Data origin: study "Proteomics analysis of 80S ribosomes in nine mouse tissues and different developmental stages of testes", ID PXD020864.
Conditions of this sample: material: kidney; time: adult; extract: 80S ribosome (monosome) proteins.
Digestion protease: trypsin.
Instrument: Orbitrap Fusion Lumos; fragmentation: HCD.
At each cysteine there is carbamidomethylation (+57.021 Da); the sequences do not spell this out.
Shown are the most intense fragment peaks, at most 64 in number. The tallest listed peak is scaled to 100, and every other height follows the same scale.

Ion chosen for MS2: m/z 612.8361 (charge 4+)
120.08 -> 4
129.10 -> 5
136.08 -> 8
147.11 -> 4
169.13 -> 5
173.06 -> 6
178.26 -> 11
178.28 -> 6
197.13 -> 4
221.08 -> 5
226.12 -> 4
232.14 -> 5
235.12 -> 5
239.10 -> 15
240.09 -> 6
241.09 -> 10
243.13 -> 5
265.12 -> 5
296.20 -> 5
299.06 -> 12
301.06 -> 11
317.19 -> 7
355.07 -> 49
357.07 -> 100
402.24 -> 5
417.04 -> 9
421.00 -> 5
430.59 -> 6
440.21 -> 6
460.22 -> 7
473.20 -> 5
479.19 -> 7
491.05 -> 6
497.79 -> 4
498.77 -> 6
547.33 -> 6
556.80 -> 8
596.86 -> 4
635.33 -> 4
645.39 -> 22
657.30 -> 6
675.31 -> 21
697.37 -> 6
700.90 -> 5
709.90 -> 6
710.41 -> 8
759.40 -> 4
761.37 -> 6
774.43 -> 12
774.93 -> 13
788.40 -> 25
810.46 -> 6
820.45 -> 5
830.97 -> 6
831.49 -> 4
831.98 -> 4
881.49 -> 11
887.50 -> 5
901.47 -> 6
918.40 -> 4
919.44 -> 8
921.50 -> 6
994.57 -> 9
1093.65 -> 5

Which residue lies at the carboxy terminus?
R, arginine.

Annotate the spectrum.
y(2) 232.14, y(6) 697.37, y(7) 810.46, y(8) 881.49, y(9) 994.57, y(9)²⁺ 497.79, y(10) 1093.65, y(10)²⁺ 547.33, y(11)²⁺ 596.86, y(12)²⁺ 645.39, y(12)³⁺ 430.59, y(13)²⁺ 709.90, y(14)²⁺ 774.43, y(15)²⁺ 830.97, y(16)²⁺ 887.50, b(2) 235.12, b(4) 479.19, b(4)²⁺ 240.09, b(6) 675.31, b(7) 788.40, b(8) 901.47, y(13)-H2O²⁺ 700.90, b(6)-H2O 657.30, int. PVV 296.20, y(13)²⁺ M+1 710.41, y(14)²⁺ M+1 774.93

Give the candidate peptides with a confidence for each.
HPDEPVLLEEPVVLALAEKHGR, very high

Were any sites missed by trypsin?
The count is 1, after K19.

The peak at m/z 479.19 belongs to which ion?
Peak at m/z 479.19, assigned b(4): the first 4 residues (HPDE), charge 1+.

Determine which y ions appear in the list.
y2, y6, y7, y8, y9, y10, y11, y12, y13, y14, y15 and y16.